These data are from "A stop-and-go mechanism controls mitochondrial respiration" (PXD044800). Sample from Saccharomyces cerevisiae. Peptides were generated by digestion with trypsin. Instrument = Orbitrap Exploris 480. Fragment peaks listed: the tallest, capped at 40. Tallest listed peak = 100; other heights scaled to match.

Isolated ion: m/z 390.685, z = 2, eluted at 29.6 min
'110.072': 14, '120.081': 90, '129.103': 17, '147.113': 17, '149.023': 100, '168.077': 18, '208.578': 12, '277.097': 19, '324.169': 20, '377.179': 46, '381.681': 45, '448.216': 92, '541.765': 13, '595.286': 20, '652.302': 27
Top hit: QGFASRD
Estimated probability: 99%
Other possibilities: none close
Modifications: none
Matched intensity: 65%
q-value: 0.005
Protein: Pyruvate dehydrogenase E1 component subunit alpha, mitochondrial (PDA1, P16387)
Protein's organism: Saccharomyces cerevisiae
Fragment assignments: 377.179 (y3 +SRD) | 448.216 (y4 +A) | 595.286 (y5 +F) | 652.302 (y6 +G) | 324.169 (b6 2+) | 168.077 (b2-H2O) | 381.681 (prec-H2O 2+) | 120.081 (F immonium)